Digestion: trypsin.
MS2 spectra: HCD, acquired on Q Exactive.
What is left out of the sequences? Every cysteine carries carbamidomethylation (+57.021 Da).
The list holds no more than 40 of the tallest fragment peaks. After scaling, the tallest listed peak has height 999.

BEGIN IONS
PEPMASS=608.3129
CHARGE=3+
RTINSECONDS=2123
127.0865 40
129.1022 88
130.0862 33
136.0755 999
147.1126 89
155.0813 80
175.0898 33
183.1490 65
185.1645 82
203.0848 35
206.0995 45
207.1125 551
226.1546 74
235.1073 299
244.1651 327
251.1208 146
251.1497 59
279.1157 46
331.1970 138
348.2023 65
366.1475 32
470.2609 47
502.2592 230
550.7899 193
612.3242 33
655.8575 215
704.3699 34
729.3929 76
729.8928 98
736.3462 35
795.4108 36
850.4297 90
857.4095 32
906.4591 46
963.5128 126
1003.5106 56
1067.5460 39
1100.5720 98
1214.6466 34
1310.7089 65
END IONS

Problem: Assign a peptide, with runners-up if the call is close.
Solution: YAMFPLHLNEYLSPK
Confidence: 0.99
Other contenders: none in contention

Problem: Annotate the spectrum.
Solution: 136.0755 [imm Y], 207.1125 [a(2)], 244.1651 [y(2)], 235.1073 [b(2)], 655.8575 [y(11)(2+)], 550.7899 [y(9)(2+)], 251.1208 [internal-MF-28], 331.1970 [y(3)], 963.5128 [y(8)], 1100.5720 [y(9)], 729.8928 [y(12)(2+) M+1], 850.4297 [y(7)], 147.1126 [y(1)], 129.1022 [y(1)-18], 729.3929 [y(12)(2+)], 226.1546 [y(2)-18], 348.2023 [internal-PLH], 1310.7089 [y(11)], 251.1497 [internal-LH], 279.1157 [internal-MF], 203.0848 [internal-AM], 704.3699 [internal-PLHLNE], 175.0898 [internal-AM-28], 130.0862 [y(1)-17], 366.1475 [b(3)]

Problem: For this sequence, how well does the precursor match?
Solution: Computed m/z 608.3114, giving +2.5 ppm error.

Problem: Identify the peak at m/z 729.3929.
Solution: That's y(12)(2+) at m/z 729.3929, in other words the last 12 residues (FPLHLNEYLSPK), charge 2+.

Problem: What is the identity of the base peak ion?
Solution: m/z 136.0755 is assigned as imm Y, that is, the immonium ion of tyrosine.

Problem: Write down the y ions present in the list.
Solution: y1, y2, y3, y7, y8, y9, y11 and y12.